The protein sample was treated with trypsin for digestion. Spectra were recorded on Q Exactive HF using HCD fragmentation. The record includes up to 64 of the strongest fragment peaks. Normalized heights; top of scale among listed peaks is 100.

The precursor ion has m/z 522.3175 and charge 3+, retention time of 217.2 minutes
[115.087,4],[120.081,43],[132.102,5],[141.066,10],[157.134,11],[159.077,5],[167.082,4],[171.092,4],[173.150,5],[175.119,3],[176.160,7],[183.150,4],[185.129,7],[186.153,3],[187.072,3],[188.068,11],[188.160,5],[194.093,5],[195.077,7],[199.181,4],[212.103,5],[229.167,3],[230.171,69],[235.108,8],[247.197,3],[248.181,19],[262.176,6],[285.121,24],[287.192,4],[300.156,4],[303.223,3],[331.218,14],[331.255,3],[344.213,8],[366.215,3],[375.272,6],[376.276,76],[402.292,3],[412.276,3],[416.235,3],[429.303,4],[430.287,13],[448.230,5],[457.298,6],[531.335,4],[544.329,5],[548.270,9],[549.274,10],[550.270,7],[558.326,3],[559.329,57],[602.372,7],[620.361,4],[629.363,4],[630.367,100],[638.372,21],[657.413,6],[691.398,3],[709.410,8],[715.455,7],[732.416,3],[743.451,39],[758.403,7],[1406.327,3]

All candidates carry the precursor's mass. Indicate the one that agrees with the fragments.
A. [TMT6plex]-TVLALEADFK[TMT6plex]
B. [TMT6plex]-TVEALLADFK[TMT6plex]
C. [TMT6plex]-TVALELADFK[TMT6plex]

B
Matched b and y fragment ions: 6 for A, 9 for B and 7 for C.

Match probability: 99%
Peak identities: 376.276 y1 +K[TMT6plex], 262.176 y2 2+ +F, 638.372 y3 +D, 709.410 y4 +A, 331.218 b1 +[TMT6plex]-T, 430.287 b2 +V, 559.329 b3 +E, 630.367 b4 +A, 743.451 b5 +L, 620.361 y3-H2O, 691.398 y4-H2O, 412.276 b2-H2O, 303.223 a1, 402.292 a2, 531.335 a3, 602.372 a4, 715.455 a5, 157.134 AL-CO internal, 159.077 AD-CO internal, 185.129 AL internal, 187.072 AD internal, 300.156 VEA internal, 120.081 imm F, 230.171 tag ion